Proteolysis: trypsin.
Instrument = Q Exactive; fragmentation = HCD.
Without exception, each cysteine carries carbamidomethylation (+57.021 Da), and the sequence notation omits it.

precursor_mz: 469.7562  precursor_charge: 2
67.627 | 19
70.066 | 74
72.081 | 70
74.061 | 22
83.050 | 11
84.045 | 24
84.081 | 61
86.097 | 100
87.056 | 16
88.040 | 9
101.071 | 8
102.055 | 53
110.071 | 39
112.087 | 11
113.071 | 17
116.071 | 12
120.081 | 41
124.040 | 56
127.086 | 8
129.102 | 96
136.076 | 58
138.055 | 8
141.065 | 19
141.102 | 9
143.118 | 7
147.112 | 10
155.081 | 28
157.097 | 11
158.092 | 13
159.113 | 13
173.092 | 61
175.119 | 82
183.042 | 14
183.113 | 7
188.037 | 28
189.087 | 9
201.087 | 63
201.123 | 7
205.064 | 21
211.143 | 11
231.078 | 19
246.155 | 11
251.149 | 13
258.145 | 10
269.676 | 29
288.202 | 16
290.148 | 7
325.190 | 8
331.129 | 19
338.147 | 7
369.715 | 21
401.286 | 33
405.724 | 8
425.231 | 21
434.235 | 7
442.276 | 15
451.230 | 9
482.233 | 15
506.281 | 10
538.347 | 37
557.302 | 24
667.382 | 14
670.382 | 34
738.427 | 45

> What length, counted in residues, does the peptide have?
Residues: 8.

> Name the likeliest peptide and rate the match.
1. AEAEHLIR (98%)

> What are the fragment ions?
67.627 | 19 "n/a"
70.066 | 74 "n/a"
72.081 | 70 "n/a"
74.061 | 22 "n/a"
83.050 | 11 "n/a"
84.045 | 24 "Imm-E-H2O"
84.081 | 61 "n/a"
86.097 | 100 "Imm-L/I"
87.056 | 16 "n/a"
88.040 | 9 "n/a"
101.071 | 8 "n/a"
102.055 | 53 "Imm-E"
110.071 | 39 "Imm-H"
112.087 | 11 "Imm-R-NH3"
113.071 | 17 "n/a"
116.071 | 12 "n/a"
120.081 | 41 "n/a"
124.040 | 56 "n/a"
127.086 | 8 "n/a"
129.102 | 96 "n/a"
136.076 | 58 "n/a"
138.055 | 8 "n/a"
141.065 | 19 "n/a"
141.102 | 9 "n/a"
143.118 | 7 "n/a"
147.112 | 10 "n/a"
155.081 | 28 "n/a"
157.097 | 11 "n/a"
158.092 | 13 "y1-NH3"
159.113 | 13 "n/a"
173.092 | 61 "a2"
175.119 | 82 "y1"
183.042 | 14 "n/a"
183.113 | 7 "n/a"
188.037 | 28 "n/a"
189.087 | 9 "n/a"
201.087 | 63 "b2"
201.123 | 7 "n/a"
205.064 | 21 "n/a"
211.143 | 11 "n/a"
231.078 | 19 "n/a"
246.155 | 11 "n/a"
251.149 | 13 "n/a"
258.145 | 10 "n/a"
269.676 | 29 "y4^2+"
288.202 | 16 "y2"
290.148 | 7 "n/a"
325.190 | 8 "y5-H2O^2+"
331.129 | 19 "n/a"
338.147 | 7 "int(AEH)"
369.715 | 21 "y6^2+"
401.286 | 33 "y3"
405.724 | 8 "n/a"
425.231 | 21 "y7-H2O^2+"
434.235 | 7 "y7^2+"
442.276 | 15 "n/a"
451.230 | 9 "int(AEHL)"
482.233 | 15 "n/a"
506.281 | 10 "n/a"
538.347 | 37 "y4"
557.302 | 24 "n/a"
667.382 | 14 "y5"
670.382 | 34 "n/a"
738.427 | 45 "y6"

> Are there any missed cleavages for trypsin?
None present.

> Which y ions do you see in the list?
y1, y2, y3, y4, y5, y6 and y7.